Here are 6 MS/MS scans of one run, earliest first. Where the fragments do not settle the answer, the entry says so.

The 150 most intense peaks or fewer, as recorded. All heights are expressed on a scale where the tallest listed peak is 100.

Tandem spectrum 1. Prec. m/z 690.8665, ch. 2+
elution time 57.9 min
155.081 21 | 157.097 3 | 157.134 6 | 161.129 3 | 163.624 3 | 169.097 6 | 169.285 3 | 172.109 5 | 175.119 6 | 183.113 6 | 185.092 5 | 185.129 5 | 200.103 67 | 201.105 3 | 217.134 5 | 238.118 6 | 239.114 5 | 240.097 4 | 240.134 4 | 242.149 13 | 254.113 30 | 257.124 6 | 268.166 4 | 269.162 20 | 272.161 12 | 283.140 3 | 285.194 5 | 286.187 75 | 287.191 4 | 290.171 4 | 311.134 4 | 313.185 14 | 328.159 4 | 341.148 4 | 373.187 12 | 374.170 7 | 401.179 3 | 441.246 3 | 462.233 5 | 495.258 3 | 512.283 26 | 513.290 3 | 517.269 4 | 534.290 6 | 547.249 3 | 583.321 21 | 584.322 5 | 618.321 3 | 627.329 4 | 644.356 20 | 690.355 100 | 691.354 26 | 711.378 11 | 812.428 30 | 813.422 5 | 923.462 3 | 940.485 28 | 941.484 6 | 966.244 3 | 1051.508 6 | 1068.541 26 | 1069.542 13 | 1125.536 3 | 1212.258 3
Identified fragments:
286.187 → y2 +PR[Methyl]
512.283 → y4 +PE
583.321 → y5 +A
711.378 → y6 +Q
812.428 → y7 +T
940.485 → y8 +Q
1068.541 → y9 +Q
200.103 → b3 +GAA
313.185 → b4 +L
441.246 → b5 +Q
269.162 → y2-NH3
495.258 → y4-NH3
923.462 → y8-NH3
462.233 → y8-NH3(2+)
1051.508 → y9-NH3
618.321 → y11-NH3(2+)
172.109 → a3
285.194 → a4
157.134 → int(AL-CO)
169.097 → int(AP)
185.129 → int(AL)
242.149 → int(LQ)
257.124 → int(QQ)
201.105 → b3 13C
287.191 → y2 13C
513.290 → y4 13C
584.322 → y5 13C
941.484 → y8 13C
1069.542 → y9 13C
Peptide: GAALQQTQAPEPR[Methyl] 75%

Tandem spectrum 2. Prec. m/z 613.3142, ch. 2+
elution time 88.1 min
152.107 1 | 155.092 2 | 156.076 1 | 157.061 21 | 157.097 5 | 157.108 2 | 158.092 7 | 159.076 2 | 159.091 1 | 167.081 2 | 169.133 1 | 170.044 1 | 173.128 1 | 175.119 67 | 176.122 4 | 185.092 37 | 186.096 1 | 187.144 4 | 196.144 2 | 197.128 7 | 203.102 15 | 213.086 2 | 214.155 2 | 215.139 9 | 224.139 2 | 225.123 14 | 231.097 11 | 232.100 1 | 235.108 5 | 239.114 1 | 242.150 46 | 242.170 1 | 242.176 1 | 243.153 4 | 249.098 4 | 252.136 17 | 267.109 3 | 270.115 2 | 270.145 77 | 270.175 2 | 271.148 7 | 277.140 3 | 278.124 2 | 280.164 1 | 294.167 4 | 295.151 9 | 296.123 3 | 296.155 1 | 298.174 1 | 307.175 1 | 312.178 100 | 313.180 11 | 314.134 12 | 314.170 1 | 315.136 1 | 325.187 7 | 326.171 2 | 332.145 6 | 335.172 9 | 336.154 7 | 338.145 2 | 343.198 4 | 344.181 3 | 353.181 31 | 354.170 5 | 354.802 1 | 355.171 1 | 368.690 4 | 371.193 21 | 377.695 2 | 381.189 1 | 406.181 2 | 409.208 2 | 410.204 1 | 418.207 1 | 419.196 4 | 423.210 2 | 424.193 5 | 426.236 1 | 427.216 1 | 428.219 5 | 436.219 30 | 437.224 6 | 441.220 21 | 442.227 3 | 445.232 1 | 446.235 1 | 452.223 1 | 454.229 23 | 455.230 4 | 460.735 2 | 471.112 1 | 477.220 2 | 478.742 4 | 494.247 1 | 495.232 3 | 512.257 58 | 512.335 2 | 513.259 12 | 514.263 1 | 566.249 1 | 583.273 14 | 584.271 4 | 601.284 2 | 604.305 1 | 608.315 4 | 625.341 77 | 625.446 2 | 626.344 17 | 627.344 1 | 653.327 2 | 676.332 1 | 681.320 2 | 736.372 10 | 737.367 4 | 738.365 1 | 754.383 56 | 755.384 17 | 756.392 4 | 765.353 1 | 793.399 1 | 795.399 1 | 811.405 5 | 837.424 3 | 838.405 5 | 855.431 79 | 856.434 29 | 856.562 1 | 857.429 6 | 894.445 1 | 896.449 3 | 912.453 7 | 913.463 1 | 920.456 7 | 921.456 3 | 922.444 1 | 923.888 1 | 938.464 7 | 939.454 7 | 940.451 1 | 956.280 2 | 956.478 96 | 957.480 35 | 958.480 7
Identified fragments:
175.119 → y1 +R
312.178 → y2 +H
441.220 → y3 +E
512.257 → y4 +A
625.341 → y5 +L
754.383 → y6 +E
377.695 → y6(2+)
855.431 → y7 +T
428.219 → y7(2+)
956.478 → y8 +T
478.742 → y8(2+)
157.061 → b1 +[Formyl]-Q
270.145 → b2 +I
371.193 → b3 +T
601.284 → b5 +TE
157.108 → y1-H2O
158.092 → y1-NH3
294.167 → y2-H2O
295.151 → y2-NH3
423.210 → y3-H2O
424.193 → y3-NH3
494.247 → y4-H2O
495.232 → y4-NH3
608.315 → y5-NH3
736.372 → y6-H2O
368.690 → y6-H2O(2+)
837.424 → y7-H2O
838.405 → y7-NH3
938.464 → y8-H2O
939.454 → y8-NH3
252.136 → b2-H2O
353.181 → b3-H2O
454.229 → b4-H2O
583.273 → b5-H2O
242.150 → a2
343.198 → a3
604.305 → prec-H2O(2+)
185.092 → int(TT-H2O)
187.144 → int(IT-CO)
197.128 → int(IT-H2O)
203.102 → int(TT)
213.086 → int(TE-H2O)
215.139 → int(IT)
231.097 → int(TE)
239.114 → int(EH-CO)
249.098 → int(EH-H2O)
267.109 → int(EH)
314.134 → int(TTE-H2O)
314.170 → int(ELA)
326.171 → int(TEL-H2O)
332.145 → int(TTE)
338.145 → int(AEH)
344.181 → int(TEL)
445.232 → int(ITTE)
176.122 → y1 13C
186.096 → int(TT-H2O) 13C
232.100 → int(TE) 13C
243.153 → a2 13C
271.148 → b2 13C
296.155 → y2-NH3 13C
313.180 → y2 13C
315.136 → int(TTE-H2O) 13C
442.227 → y3 13C
455.230 → b4-H2O 13C
513.259 → y4 13C
514.263 → y4 13C2
584.271 → b5-H2O 13C
626.344 → y5 13C
627.344 → y5 13C2
755.384 → y6 13C
756.392 → y6 13C2
856.434 → y7 13C
940.451 → y8-NH3 13C
957.480 → y8 13C
958.480 → y8 13C2
Peptide: [Formyl]-QITTELAEHR 90%
Molecular formula: C51H84N16O19 | Theoretical neutral mass: 1224.6099 Da | Precursor error: +3.2 ppm | Intensity explained: 86% | Order not shown by the fragments: none

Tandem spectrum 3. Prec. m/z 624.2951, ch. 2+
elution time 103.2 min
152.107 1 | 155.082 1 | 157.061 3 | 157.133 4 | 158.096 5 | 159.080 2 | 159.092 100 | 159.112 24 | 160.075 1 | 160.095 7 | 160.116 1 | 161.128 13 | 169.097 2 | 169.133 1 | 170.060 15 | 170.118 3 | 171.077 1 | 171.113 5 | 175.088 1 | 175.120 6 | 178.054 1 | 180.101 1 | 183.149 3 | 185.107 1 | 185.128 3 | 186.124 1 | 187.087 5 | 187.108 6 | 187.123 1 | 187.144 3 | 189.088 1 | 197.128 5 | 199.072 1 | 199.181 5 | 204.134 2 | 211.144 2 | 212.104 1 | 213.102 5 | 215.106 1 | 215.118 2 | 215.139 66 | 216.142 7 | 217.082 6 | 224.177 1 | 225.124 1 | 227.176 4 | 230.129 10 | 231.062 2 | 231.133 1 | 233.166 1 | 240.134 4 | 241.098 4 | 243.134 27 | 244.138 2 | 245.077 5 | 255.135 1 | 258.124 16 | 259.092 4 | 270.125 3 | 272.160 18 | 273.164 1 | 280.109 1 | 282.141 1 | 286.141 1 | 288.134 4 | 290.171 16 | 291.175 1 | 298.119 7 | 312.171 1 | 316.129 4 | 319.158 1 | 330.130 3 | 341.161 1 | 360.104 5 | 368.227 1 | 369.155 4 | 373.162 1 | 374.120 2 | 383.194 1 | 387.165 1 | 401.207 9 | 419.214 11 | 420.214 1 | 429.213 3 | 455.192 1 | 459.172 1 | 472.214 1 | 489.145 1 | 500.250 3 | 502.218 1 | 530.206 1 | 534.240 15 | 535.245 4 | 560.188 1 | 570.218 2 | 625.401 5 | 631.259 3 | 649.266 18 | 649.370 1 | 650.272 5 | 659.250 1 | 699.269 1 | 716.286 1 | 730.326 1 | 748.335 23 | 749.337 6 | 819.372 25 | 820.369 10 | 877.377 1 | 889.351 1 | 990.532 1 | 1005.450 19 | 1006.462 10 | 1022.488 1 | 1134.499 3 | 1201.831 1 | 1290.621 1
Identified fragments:
161.128 → y1 +K[Methyl]
290.171 → y2 +E
419.214 → y3 +E
534.240 → y4 +D
649.266 → y5 +D
748.335 → y6 +V
819.372 → y7 +A
1005.450 → y8 +W
1134.499 → y9 +E
243.134 → b2 +LE
429.213 → b3 +W
500.250 → b4 +A
272.160 → y2-H2O
401.207 → y3-H2O
631.259 → y5-H2O
316.129 → y5-H2O(2+)
730.326 → y6-H2O
225.124 → b2-H2O
215.139 → a2
171.113 → int(AV)
217.082 → int(DE-CO)
230.129 → int(WA-CO)
231.062 → int(DD)
245.077 → int(DE)
258.124 → int(WA)
259.092 → int(EE)
286.141 → int(AVD)
330.130 → int(VDD)
360.104 → int(DDE)
369.155 → int(EWA-H2O)
374.120 → int(DEE)
387.165 → int(EWA)
459.172 → int(VDDE)
489.145 → int(DDEE)
159.092 → imm W
160.095 → imm W 13C
216.142 → a2 13C
231.133 → int(WA-CO) 13C
244.138 → b2 13C
273.164 → y2-H2O 13C
291.175 → y2 13C
420.214 → y3 13C
535.245 → y4 13C
650.272 → y5 13C
749.337 → y6 13C
820.369 → y7 13C
1006.462 → y8 13C
Peptide: LEWAVDDEEK[Methyl] 60%; alternatively LEWAVDDEE[Methyl]K 30%

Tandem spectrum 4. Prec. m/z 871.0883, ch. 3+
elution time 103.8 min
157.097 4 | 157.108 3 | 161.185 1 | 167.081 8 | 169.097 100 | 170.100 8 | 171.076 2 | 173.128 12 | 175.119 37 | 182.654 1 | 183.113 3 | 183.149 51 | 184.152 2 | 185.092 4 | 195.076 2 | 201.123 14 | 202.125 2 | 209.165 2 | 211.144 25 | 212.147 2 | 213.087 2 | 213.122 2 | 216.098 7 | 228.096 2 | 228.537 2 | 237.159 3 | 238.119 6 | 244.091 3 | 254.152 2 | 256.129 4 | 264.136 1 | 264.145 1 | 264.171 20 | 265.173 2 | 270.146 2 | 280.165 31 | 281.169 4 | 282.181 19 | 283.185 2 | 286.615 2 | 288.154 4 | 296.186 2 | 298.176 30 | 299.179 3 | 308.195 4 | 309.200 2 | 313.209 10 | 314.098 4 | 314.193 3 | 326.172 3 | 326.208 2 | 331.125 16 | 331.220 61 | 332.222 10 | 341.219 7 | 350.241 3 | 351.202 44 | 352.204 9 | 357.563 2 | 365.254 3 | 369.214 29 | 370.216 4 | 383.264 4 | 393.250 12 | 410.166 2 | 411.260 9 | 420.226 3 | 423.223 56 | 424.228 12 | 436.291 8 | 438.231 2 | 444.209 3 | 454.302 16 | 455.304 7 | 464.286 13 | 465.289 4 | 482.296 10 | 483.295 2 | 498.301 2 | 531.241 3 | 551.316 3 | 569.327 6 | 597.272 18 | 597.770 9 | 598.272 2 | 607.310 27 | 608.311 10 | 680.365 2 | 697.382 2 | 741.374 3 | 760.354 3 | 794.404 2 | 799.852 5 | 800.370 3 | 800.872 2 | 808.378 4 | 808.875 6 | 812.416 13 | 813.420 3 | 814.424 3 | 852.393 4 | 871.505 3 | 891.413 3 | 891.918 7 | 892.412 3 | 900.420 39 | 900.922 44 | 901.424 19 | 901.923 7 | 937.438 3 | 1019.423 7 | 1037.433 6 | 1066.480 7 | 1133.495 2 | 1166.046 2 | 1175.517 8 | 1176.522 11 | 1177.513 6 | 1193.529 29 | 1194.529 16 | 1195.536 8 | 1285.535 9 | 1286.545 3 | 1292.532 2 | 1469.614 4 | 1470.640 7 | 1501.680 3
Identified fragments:
175.119 → y1 +R
331.220 → y2 +R
760.354 → y6
1193.529 → y11
597.272 → y11(2+)
808.378 → y15(2+)
900.420 → y17(2+) +PS
169.097 → b2 +AP
282.181 → b3 +I
369.214 → b4 +S
482.296 → b5 +L
569.327 → b6 +S
697.382 → b7 +Q
812.416 → b8 +D
157.108 → y1-H2O
313.209 → y2-H2O
314.193 → y2-NH3
1175.517 → y11-H2O
1501.680 → y14-NH3
891.413 → y17-H2O(2+)
264.171 → b3-H2O
351.202 → b4-H2O
464.286 → b5-H2O
551.316 → b6-H2O
680.365 → b7-NH3
794.404 → b8-H2O
341.219 → a4
454.302 → a5
157.097 → int(PS-CO)
167.081 → int(PS-H2O)
173.128 → int(IS-CO)
183.113 → int(IS-H2O)
183.149 → int(PI-CO)
185.092 → int(PS)
201.123 → int(IS)
211.144 → int(PI)
213.087 → int(DP)
216.098 → int(SQ)
244.091 → int(QD)
270.146 → int(SLS-H2O)
280.165 → int(PIS-H2O)
288.154 → int(SLS)
298.176 → int(PIS)
308.195 → int(PPL)
326.172 → int(PLN[Deamidated])
331.125 → int(SQD)
411.260 → int(PISL)
423.223 → int(PPLN[Deamidated])
444.209 → int(LSQD)
607.310 → int(PSPPLN[Deamidated])
170.100 → b2 13C
184.152 → int(PI-CO) 13C
202.125 → int(IS) 13C
212.147 → int(PI) 13C
265.173 → b3-H2O 13C
281.169 → int(PIS-H2O) 13C
283.185 → b3 13C
299.179 → int(PIS) 13C
309.200 → int(PPL) 13C
332.222 → y2 13C
352.204 → b4-H2O 13C
370.216 → b4 13C
424.228 → int(PPLN[Deamidated]) 13C
455.304 → a5 13C
465.289 → b5-H2O 13C
597.770 → y11(2+) 13C
598.272 → y11(2+) 13C2
608.311 → int(PSPPLN[Deamidated]) 13C
808.875 → y15(2+) 13C
813.420 → b8 13C
814.424 → b8 13C2
900.922 → y17(2+) 13C
901.424 → y17(2+) 13C2
901.923 → y17(2+) 13C3
1194.529 → y11 13C
1195.536 → y11 13C2
Peptide: APISLSQDPSPPLN[Deamidated]GSTTSC[Carbamidomethyl]GPDRR 90%
Molecular formula: C107H175N33O41S | Theoretical neutral mass: 2610.2344 Da | Precursor error: +3.3 ppm | Intensity explained: 85% | Order not shown by the fragments: A1-P2, P9-S10, P11-N14, G15-S19, C20-D23

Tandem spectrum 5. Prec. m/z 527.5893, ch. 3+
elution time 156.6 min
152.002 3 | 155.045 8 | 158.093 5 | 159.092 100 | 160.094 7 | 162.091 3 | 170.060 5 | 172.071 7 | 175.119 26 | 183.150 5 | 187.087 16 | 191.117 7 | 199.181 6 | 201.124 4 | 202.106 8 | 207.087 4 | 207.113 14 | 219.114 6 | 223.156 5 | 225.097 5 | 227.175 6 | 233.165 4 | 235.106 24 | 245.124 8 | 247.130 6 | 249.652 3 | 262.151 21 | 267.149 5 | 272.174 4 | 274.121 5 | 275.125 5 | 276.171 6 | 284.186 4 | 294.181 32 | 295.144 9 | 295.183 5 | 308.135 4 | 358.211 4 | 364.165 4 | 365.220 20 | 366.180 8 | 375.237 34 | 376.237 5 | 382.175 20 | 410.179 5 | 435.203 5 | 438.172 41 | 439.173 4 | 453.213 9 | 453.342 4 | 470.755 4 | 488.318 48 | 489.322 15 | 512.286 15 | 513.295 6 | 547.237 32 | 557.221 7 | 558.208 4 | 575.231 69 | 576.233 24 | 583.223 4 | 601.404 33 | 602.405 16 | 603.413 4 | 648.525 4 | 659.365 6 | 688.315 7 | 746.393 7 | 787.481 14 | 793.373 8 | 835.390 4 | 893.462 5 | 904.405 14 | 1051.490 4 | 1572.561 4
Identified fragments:
294.181 → y2 +FK
365.220 → y3 +A
512.286 → y4 +F
659.365 → y5 +F
746.393 → y6 +S
893.462 → y7 +F
438.172 → b4
575.231 → b5 +H
688.315 → b6 +I
835.390 → b7 +F
276.171 → y2-H2O
155.045 → b2-H2O
557.221 → b5-H2O
558.208 → b5-NH3
904.405 → b8-H2O
1051.490 → b9-H2O
410.179 → a4
547.237 → a5
364.165 → int(FSF-H2O)
366.180 → int(FFA)
382.175 → int(FSF)
453.213 → int(SFFA)
295.183 → y2 13C
439.173 → b4 13C
576.233 → b5 13C
Peptide: [Formyl]-SGQHHIFSFFAFK 85%
Molecular formula: C77H101N19O18 | Theoretical neutral mass: 1579.7572 Da | Precursor error: -7.0 ppm | Intensity explained: 39% | Order not shown by the fragments: S1-H4, F12-K13

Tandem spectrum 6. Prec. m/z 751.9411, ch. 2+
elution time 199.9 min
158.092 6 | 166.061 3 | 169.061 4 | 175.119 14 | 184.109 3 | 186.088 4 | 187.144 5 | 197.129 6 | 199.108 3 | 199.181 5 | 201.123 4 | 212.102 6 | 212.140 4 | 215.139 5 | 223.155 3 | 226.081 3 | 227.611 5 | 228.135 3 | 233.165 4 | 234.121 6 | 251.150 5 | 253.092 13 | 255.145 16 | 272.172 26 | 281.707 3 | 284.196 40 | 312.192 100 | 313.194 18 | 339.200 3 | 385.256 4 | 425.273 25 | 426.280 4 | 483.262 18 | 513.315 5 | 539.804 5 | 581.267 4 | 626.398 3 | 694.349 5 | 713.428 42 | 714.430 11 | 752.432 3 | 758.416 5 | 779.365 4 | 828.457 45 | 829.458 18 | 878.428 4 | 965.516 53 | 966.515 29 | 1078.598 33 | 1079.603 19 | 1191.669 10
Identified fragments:
175.119 → y1 +R
272.172 → y2 +P
385.256 → y3 +I
513.315 → y4 +Q
626.398 → y5 +I
713.428 → y6 +S
828.457 → y7 +D
965.516 → y8 +H
483.262 → y8(2+)
1078.598 → y9 +L
539.804 → y9(2+)
199.108 → b2 +[Formyl]-LG
312.192 → b3 +L
425.273 → b4 +L
158.092 → y1-NH3
255.145 → y2-NH3
284.196 → a3
201.123 → int(SI)
223.155 → int(LH-CO)
251.150 → int(LH)
253.092 → int(HD)
339.200 → int(QIP)
313.194 → b3 13C
426.280 → b4 13C
714.430 → y6 13C
829.458 → y7 13C
966.515 → y8 13C
1079.603 → y9 13C
Peptide: [Formyl]-LGLLLHDSIQIPR 90%
Molecular formula: C68H115N19O19 | Theoretical neutral mass: 1501.8617 Da | Precursor error: +4.0 ppm | Intensity explained: 85% | Order not shown by the fragments: L1-G2

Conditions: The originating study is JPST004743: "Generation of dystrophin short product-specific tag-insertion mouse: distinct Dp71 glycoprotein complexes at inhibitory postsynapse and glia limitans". The sample derives from Mus musculus. Digest: trypsin. MS instrument: Q Exactive | fragmentation: HCD.